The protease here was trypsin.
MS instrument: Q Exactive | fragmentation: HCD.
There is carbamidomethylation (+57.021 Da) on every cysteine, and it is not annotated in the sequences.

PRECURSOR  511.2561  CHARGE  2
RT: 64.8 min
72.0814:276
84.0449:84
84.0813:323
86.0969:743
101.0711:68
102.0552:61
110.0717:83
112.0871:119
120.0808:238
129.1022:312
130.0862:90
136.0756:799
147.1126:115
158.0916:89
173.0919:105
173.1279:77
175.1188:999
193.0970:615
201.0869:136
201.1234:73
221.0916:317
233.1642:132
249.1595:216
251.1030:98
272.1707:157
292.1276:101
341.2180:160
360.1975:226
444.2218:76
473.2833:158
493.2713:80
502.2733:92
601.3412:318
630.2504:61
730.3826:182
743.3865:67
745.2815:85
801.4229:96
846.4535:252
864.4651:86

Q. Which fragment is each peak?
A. immonium E-18 = 84.0449; immonium L/I = 86.0969; immonium E = 102.0552; immonium R-17 = 112.0871; immonium Y = 136.0756; y1-17 = 158.0916; internal AE-28 = 173.0919; y1 = 175.1188; a2 = 193.0970; internal AE = 201.0869; b2 = 221.0916; b3 = 292.1276; y4 = 360.1975; y5 = 473.2833; y7 = 601.3412; y8 = 730.3826; y9 = 801.4229

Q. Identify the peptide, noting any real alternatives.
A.
  GYAEGALGAGR | 99%

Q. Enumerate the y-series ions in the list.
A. y1, y4, y5, y7, y8 and y9.